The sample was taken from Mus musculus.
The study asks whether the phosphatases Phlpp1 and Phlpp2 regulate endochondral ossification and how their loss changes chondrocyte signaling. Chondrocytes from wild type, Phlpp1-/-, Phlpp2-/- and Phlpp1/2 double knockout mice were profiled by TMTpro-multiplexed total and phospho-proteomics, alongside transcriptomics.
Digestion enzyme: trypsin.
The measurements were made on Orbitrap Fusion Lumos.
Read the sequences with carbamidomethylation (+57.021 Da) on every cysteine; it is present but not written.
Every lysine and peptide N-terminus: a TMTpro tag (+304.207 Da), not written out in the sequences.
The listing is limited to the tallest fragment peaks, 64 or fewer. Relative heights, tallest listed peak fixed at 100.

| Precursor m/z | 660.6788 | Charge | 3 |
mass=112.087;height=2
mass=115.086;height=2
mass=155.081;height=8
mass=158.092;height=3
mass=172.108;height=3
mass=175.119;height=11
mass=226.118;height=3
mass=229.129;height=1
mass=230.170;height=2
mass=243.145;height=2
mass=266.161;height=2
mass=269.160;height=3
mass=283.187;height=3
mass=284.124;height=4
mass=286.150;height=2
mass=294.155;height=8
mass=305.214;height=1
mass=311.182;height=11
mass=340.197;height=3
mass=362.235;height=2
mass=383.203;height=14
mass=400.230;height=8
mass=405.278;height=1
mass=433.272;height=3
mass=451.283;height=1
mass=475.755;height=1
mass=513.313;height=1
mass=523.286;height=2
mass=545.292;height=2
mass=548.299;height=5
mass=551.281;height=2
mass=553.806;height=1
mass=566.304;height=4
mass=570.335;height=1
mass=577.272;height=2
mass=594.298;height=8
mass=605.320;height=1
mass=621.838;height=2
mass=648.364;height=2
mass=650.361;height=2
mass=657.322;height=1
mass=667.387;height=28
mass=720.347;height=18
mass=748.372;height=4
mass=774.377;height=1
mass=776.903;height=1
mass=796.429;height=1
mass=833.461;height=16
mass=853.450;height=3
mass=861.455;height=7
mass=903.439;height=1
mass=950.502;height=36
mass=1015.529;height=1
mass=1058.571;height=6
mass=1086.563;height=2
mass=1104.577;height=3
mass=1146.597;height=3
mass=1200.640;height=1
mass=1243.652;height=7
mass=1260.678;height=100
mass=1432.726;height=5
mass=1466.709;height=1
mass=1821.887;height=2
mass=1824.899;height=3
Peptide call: GAN(+0.98)GDPGRPGEPGLPGAR (0.99)
Molecular formula: C77[13C]7H135N25[15N]2O28
Share of listed intensity explained: 77%
Protein match: Collagen alpha-1(II) chain (Col2a1, P28481)
Position in protein: 543-560
Order not fixed by the main ion series: P6-G7, P15-A17
Fragment assignments:
175.119: y1 +R
400.230: y4 +PGA
513.313: y5 +L
570.335: y6 +G
667.387: y7 +P
796.429: y8 +E
853.450: y9 +G
950.502: y10 +P
475.755: y10++
553.806: y11++ +R
1260.678: y13 +PG
1432.726: y15 +GD
774.377: y16++ +N(+0.98)
362.235: b1 +G
433.272: b2 +A
548.299: b3 +N(+0.98)
605.320: b4 +G
720.347: b5 +D
657.322: b11++
158.092: y1-NH3
229.129: y2-NH3
286.150: y3-NH3
383.203: y4-NH3
650.361: y7-NH3
545.292: y11-NH3++
1146.597: y12-NH3
1243.652: y13-NH3
621.838: y13-H2O++
405.278: a2
155.081: PG internal
226.118: PGA internal
284.124: PGE internal
311.182: PGR internal
551.281: PGEPGL internal
594.298: PGRPGE internal
112.087: immonium R-NH3
305.214: cleaved tag